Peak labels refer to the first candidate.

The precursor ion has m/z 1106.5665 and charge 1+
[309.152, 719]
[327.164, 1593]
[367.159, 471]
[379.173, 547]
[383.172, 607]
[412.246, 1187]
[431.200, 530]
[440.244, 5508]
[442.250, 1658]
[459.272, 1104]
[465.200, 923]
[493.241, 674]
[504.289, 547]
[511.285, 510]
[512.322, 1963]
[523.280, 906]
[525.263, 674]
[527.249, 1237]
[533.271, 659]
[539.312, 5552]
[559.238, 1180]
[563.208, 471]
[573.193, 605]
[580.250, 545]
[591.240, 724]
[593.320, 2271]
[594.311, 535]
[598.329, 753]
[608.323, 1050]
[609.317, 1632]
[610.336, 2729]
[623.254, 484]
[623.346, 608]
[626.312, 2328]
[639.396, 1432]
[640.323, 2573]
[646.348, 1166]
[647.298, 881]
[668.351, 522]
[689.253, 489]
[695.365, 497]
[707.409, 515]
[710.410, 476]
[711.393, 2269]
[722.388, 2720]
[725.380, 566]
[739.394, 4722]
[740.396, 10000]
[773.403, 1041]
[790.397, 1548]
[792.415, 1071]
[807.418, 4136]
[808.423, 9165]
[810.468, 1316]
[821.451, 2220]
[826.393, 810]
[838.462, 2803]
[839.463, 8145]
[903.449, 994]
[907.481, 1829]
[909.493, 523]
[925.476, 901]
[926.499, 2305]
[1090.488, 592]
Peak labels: y5 609.32, y7 +PT 807.42, b6 626.31, b7 +L 739.39, b8 +V 838.46, y7-NH3 790.40, b9-H2O 907.48, a7 711.39, a8 810.47, PTQ-H2O internal 309.15, PTQ internal 327.16, PTQL internal 440.24, PTQLV internal 539.31
Candidate sequences: {"AEVPTQLVSY": "secure, 99%"}
Mods: none; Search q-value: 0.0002; Protein: Copine-1 (CPNE1, Q99829); Residues: 503-512; Neutral mass: 1105.559 Da

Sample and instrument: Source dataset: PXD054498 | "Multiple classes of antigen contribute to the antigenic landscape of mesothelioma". Source organism: Homo sapiens. Conditions of this sample: material: pleural effusion cells; clinical group: epithelioid malignant pleural mesothelioma; extract: HLA class I peptides (W6/32 immunoprecipitation). Peptides analyzed as is, no protease digest. Spectra were acquired on Bruker Daltonics timsTOF series.